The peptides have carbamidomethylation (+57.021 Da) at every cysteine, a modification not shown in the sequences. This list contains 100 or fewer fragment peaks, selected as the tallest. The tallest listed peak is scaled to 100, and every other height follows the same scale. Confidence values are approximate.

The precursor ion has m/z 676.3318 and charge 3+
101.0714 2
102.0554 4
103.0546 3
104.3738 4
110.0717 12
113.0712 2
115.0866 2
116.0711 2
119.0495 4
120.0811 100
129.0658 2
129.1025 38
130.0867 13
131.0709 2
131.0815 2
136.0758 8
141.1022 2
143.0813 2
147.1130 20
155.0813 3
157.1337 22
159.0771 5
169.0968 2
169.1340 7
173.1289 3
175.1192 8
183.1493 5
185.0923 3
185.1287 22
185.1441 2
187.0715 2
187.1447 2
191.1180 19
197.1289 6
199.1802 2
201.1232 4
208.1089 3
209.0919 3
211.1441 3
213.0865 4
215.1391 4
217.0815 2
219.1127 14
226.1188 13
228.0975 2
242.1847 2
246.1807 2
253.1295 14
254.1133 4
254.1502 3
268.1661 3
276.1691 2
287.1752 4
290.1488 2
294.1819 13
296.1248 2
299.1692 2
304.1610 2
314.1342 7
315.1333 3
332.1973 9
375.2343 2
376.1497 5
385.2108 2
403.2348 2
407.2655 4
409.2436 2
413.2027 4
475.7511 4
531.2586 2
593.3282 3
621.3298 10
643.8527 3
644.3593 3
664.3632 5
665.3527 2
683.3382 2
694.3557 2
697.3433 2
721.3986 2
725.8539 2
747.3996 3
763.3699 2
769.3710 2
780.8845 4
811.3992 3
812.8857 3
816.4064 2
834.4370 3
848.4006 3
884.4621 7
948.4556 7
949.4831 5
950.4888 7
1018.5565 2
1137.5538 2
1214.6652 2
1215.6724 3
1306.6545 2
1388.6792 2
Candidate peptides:
1. LAFASSGSGTSIHM[+15.9949]AGELFK - near certain
Mods: oxidation on M14 | Chemical formula: C89H139N23O29S | Theoretical neutral mass: 2025.9830 Da | Error: -4.6 ppm | Intensity explained: 62% | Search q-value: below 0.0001 | Source protein: Tripartite tricarboxylate transporter family receptor (L490_1500, A0ABR4R8Y7) | Protein positions: 160-179 | Taxon: Bordetella bronchiseptica | Precursor neutral mass: 2025.974 Da | Order not fixed by the main ion series: L1-A2, G9-I12, G16-E17
Interpreted peaks:
- AG-CO internal, 101.0714
- imm E, 102.0554
- imm H, 110.0717
- imm F, 120.0811
- AG internal, 129.0658
- y_1-H2O, 129.1025
- y_1-NH3, 130.0867
- AS-CO internal, 131.0815
- y_1, 147.1130
- a_2, 157.1337
- AS internal, 159.0771
- SI-CO internal, 173.1289
- b_2, 185.1287
- GE internal, 187.0715
- AF-CO internal, 191.1180
- SI internal, 201.1232
- AF internal, 219.1127
- y_2-H2O, 276.1691
- AFA internal, 290.1488
- y_2, 294.1819
- b_3, 332.1973
- b_4, 403.2348
- y_3, 407.2655
- y_5, 593.3282
- y_6, 664.3632
- y_13 2+, 697.3433
- y_14 2+, 725.8539
- y_7-CH4SO, 747.3996
- y_15 2+, 769.3710
- y_16-CH4SO 2+, 780.8845
- y_7, 811.3992
- y_16 2+, 812.8857
- y_17-CH4SO 2+, 816.4064
- y_17 2+, 848.4006
- y_8-CH4SO, 884.4621
- y_8, 948.4556
- y_12, 1306.6545

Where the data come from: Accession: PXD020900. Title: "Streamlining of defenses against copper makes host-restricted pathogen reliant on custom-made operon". Material from Bordetella bronchiseptica was analysed. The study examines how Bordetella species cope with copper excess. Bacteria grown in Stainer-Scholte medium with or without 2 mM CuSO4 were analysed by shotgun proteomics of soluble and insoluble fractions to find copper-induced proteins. Sample conditions: material: cells; medium: Stainer-Scholte medium. Enzyme: trypsin. Data were collected on Q Exactive.